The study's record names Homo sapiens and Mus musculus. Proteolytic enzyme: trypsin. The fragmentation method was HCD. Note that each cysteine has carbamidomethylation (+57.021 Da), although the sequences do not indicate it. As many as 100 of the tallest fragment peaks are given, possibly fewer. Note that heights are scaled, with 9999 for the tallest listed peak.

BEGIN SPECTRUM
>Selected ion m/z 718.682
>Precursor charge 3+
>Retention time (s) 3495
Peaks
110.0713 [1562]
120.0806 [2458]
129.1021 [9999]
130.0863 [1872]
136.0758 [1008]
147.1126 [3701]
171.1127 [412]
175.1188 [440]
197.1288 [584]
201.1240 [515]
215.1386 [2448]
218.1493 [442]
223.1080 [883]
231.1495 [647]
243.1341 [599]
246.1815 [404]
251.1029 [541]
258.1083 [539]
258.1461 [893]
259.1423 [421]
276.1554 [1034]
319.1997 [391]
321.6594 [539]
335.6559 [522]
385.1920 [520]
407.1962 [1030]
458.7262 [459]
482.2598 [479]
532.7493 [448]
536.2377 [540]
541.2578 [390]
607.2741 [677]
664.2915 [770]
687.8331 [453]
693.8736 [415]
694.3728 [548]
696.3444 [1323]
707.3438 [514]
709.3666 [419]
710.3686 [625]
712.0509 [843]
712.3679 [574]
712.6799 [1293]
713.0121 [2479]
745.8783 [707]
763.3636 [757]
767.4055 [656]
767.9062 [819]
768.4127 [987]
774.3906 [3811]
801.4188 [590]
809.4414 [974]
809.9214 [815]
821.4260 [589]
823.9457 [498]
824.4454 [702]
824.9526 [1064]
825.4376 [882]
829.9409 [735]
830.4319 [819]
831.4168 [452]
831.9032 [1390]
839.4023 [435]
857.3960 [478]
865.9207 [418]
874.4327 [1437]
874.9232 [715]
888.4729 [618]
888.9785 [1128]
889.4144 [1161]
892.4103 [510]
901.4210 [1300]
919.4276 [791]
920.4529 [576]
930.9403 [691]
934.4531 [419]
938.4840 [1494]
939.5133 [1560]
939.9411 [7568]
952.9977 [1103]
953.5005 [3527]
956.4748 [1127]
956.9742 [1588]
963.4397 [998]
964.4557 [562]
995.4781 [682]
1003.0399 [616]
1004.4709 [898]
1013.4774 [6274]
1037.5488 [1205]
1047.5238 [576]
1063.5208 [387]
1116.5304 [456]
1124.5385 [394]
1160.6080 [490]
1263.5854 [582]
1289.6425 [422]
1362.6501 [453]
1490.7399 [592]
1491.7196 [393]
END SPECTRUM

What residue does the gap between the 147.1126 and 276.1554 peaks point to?
Taking the difference yields 129.0428, in agreement with glutamate (E), residue mass 129.0426.

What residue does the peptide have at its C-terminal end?
It is lysine (K).

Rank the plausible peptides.
KFTDDLRESVAEVQEMEK (99%)

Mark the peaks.
y(1)-H2O 129.1021
b(16)^2 939.9411
y(17)^2 1013.4774
y(13)^2 774.3906
y(1) 147.1126
precursor-NH3^3 713.0121
F immonium 120.0806
y(1)-NH3 130.0863
b(15)^2 874.4327
y(14)^2 831.9032
b(12)^2 696.3444
precursor-H2O^3 712.6799
y(15)^2 889.4144
y(2) 276.1554
y(3) 407.1962
y(8) 963.4397
b(17)^2 1004.4709
y(2)-H2O 258.1461
y(5) 664.2915
y(6) 763.3636
b(13)^2 745.8783
b(16)-H2O^2 930.9403
b(17)-H2O^2 995.4781
b(5) 607.2741
b(13) 1490.7399
y(4) 536.2377
internal QE 258.1083
y(7) 892.4103
b(12)-NH3^2 687.8331
b(2)-NH3 259.1423
b(15)-NH3^2 865.9207
internal VA 171.1127